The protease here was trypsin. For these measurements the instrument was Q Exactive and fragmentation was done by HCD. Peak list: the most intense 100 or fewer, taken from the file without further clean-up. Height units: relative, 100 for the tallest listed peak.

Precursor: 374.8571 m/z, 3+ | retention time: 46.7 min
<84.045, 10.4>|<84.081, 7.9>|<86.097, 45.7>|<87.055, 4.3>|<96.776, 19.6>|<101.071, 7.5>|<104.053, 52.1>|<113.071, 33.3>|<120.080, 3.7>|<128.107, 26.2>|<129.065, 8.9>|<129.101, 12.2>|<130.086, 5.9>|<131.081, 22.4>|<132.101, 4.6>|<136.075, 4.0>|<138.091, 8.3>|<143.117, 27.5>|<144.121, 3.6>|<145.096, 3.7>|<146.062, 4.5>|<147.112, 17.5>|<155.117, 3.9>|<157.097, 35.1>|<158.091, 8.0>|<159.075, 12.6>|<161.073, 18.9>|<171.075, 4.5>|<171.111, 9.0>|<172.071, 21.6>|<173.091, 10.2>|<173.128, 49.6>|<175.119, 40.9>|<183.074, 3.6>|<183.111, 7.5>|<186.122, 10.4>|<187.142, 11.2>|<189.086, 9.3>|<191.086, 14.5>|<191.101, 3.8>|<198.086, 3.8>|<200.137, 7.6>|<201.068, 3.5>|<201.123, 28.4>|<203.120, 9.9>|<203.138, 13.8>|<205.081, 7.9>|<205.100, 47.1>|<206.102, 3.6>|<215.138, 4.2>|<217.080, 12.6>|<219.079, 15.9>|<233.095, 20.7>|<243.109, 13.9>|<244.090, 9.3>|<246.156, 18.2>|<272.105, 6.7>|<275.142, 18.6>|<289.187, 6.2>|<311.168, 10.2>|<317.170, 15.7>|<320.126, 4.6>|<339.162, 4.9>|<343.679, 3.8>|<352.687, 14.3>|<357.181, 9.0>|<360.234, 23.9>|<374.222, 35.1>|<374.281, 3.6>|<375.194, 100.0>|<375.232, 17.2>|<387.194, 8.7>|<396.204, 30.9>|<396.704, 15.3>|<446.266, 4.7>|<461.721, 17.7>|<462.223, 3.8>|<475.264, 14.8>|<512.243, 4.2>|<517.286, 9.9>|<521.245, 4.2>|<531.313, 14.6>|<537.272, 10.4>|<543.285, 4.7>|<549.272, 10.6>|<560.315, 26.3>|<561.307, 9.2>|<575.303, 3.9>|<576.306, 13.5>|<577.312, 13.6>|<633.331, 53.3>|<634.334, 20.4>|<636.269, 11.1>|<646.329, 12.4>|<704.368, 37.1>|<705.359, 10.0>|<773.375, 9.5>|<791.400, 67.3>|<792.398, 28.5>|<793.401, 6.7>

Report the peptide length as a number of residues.
Residues: 11.

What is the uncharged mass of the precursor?
1121.549 Da = 3 × (m/z − 1.00728).

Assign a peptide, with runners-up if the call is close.
VTMSAGTDGKR
P(correct): 0.99
Other contenders: none

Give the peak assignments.
immonium K-NH3 (84.081) | immonium M (104.053) | y1-NH3 (158.091) | a2 (173.128) | y1 (175.119) | b2-H2O (183.111) | b2 (201.123) | y6^2 (317.170) | internal-TMS (320.126) | y7-H2O^2 (343.679) | y7^2 (352.687) | y3 (360.234) | y8-H2O^2 (387.194) | y8^2 (396.204) | y8^2+i (396.704) | y9^2 (461.721) | y9^2+i (462.223) | y4 (475.264) | y10^2 (512.243) | y5 (576.306) | y6 (633.331) | y6+i (634.334) | y7 (704.368) | y8 (791.400) | y8+i (792.398) | y8+2i (793.401)

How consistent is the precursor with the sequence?
We calculate m/z 374.8572, so the error is -0.4 ppm.